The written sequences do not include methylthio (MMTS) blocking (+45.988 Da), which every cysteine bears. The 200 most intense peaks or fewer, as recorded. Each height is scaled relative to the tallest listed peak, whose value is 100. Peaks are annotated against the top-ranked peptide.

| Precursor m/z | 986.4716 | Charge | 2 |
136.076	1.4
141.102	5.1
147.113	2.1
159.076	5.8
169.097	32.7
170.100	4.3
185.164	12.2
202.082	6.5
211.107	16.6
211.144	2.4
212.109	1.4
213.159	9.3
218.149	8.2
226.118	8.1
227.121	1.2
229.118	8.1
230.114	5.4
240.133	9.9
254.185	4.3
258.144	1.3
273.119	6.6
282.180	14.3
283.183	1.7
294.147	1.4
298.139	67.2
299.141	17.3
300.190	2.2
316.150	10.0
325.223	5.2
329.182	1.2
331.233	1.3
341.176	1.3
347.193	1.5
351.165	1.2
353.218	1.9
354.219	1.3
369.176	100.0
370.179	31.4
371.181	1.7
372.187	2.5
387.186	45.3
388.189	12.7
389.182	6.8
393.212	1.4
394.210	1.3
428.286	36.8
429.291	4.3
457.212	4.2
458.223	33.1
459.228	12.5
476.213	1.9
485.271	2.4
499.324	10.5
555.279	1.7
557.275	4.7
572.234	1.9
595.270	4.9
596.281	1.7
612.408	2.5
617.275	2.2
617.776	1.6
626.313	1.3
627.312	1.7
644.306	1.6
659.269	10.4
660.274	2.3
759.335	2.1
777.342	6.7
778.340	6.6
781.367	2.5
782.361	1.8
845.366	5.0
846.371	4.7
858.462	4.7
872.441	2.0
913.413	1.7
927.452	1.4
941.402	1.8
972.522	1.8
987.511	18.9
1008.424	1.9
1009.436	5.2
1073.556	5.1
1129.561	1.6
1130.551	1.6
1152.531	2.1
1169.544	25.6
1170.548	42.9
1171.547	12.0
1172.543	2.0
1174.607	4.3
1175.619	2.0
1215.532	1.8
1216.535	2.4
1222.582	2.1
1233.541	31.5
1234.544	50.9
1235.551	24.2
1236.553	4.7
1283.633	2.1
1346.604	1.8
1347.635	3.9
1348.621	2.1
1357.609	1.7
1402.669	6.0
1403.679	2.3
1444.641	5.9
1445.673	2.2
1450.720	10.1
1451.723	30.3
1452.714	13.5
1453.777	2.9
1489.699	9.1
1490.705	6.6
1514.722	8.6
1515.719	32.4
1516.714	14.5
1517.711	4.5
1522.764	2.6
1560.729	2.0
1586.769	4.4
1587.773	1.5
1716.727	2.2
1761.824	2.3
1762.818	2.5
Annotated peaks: 147.113 = y1 +K, 294.147 = y2 +M(ox), 457.212 = y3 +Y, 572.234 = y4 +D, 659.269 = y5 +S, 845.366 = y7 +SV, 1008.424 = y8 +Y, 1233.541 = y10 +PQ, 617.275 = y10++, 1514.722 = y13 +PAI, 229.118 = b2 +(ac)-SV, 316.150 = b3 +S, 387.186 = b4 +A, 458.223 = b5 +A, 555.279 = b6 +P, 626.313 = b7 +A, 1515.719 = b15, 393.212 = y3-CH4SO, 595.270 = y5-CH4SO, 781.367 = y7-CH4SO, 1169.544 = y10-CH4SO, 1215.532 = y10-H2O, 1450.720 = y13-CH4SO, 211.107 = b2-H2O, 298.139 = b3-H2O, 369.176 = b4-H2O, 1761.824 = b17-CH4SO, 141.102 = internal AP-CO, 159.076 = internal SA, 169.097 = internal AP, 211.144 = internal IP, 226.118 = internal PQ, 230.114 = internal SAA, 240.133 = internal AAP, 258.144 = internal VSA, 282.180 = internal PAI, 329.182 = internal VSAA, 353.218 = internal APAI, 389.182 = internal PQY, 476.213 = internal PQYS, 136.076 = immonium Y, 170.100 = internal AP isotope, 212.109 = b2-H2O isotope, 227.121 = internal PQ isotope, 283.183 = internal PAI isotope, 299.141 = b3-H2O isotope, 370.179 = b4-H2O isotope, 371.181 = b4-H2O 2nd isotope, 388.189 = b4 isotope, 459.228 = b5 isotope, 617.776 = y10++ isotope, 660.274 = y5 isotope, 846.371 = y7 isotope, 1216.535 = y10-H2O isotope, 1516.714 = b15 isotope, 1517.711 = b15 2nd isotope, 1762.818 = b17-CH4SO isotope
Interpretation: (ac)-SVSAAPAIPQYSVSDYM(ox)K
Match confidence: confident, 99%
Chemical formula: C87H134N20O30S
Error: -0.5 ppm
Matched intensity: 59%
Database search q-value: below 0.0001
Protein match: Mitochondrial phosphate carrier protein (MIR1, P23641)
Protein positions: 2-19
Taxon: Saccharomyces cerevisiae
Measured neutral mass: 1970.929 Da

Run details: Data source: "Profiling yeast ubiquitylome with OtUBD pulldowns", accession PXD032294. The sample originates from Saccharomyces cerevisiae. The sample: material: whole cell lysate, affinity pulldown eluate; medium: YPD; time: mid-exponential phase. Peptides were generated by digestion with trypsin. MS/MS acquired on Q Exactive.